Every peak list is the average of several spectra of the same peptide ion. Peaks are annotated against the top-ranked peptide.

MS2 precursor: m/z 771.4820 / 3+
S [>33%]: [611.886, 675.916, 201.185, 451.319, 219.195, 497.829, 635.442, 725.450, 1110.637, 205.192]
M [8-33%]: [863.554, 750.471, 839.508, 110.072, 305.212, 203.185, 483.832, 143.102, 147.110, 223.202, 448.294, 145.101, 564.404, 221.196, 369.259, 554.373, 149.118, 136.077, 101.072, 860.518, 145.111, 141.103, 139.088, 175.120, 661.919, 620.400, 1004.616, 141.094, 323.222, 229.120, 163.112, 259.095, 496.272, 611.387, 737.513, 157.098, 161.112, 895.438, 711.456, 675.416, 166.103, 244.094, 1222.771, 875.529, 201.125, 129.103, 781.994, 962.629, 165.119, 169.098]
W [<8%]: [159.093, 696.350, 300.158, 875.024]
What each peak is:
101.072: Q immonium
129.103: internal GV-CO
157.098: internal GV
201.125: internal LD-CO
229.120: internal LD
244.094: internal DQ
300.158: internal LDA
305.212: intact tag
369.259: b1++
448.294: b3++
451.319: y1
497.829: b4++
554.373: b5++
564.404: y2
611.886: b6++
635.442: y3
675.916: b7++
725.450: b8++
737.513: b1
750.471: y4
781.994: b9++
839.508: b10++
863.554: y5
875.024: b11++
875.529: b11++ isotope
962.629: y6
1222.771: b6
Proposed peptide: [+304.2054]-K[+304.2054]TGVLDQVLDALK[+304.2054] [almost certain, 99%]
Molecular formula: C83[13C]21H182N25[15N]3O29
Calculated monoisotopic mass: 2311.4243 Da
Intensity explained: 48%
From protein: NADPH-dependent aldehyde reductase YqhD (yqhD, Q46856)
Order taken from the database: T2-G3

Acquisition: This one is from Escherichia coli. Tandem mass spectra were obtained by HCD.